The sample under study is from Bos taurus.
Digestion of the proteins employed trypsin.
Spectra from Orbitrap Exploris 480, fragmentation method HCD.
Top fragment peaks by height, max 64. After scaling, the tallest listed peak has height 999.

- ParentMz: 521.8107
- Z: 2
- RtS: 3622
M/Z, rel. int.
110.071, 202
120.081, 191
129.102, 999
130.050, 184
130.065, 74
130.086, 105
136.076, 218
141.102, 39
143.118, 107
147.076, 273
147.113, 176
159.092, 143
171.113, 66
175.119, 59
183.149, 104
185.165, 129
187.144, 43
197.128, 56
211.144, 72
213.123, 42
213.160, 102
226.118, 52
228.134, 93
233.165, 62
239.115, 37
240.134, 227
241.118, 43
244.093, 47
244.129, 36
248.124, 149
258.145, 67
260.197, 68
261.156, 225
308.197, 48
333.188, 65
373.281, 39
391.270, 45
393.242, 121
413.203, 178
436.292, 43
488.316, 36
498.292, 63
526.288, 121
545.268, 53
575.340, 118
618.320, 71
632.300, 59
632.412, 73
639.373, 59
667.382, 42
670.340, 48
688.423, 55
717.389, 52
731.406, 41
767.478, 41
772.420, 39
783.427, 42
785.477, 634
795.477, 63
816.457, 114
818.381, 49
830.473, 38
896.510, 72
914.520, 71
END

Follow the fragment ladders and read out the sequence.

The precursor m/z of 521.8107 at charge 2+ translates to a neutral mass of 1041.607 Da.

Take water plus a proton (19.018) as the start and read the y series from the C-terminus:
y1 147.113: +128.095 = K
y2 260.197: +113.084 = L/I
y3 373.281: +113.084 = L/I
y5 575.340: +202.059 = a gap (could be A + M, or D + S, in either order)
y6 688.423: +113.083 = L/I
y7 785.477: +97.054 = P
y8 914.520: +129.043 = E
Spacing between the final y ion and MH+: 128.09 = K

b-ion ladder, read starting at the N-terminus, from a single proton (1.007):
b2 258.145: +257.138 = a gap (could be E + K, or R + T, in either order)
b? 670.340: +412.195 = a gap, left open
b? 783.427: +113.087 = L/I
b? 896.510: +113.083 = L/I
The whole peptide (MH+ - H2O) lies 128.09 above the last b ion, matching K

Putting the steps together: KEPL<gap 202.059>LLK. This is not a full sequence. Read L as L or I.

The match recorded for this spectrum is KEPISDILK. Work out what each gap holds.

SD accounts for the 202.059 gap (calc. 202.059).
Calculated mass 1041.607 Da; observed 1041.607 Da.

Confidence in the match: very high
Fragment assignments: 147.113: y1 | 260.197: y2 | 373.281: y3 | 575.340: y5 | 688.423: y6 | 785.477: y7 | 393.242: y7^2+ | 914.520: y8 | 258.145: b2 | 670.340: b6 | 783.427: b7 | 896.510: b8 | 129.102: y1-H2O | 130.086: y1-NH3 | 240.134: b2-H2O | 241.118: b2-NH3 | 413.203: int. PISD | 526.288: int. PISDI | 639.373: int. PISDIL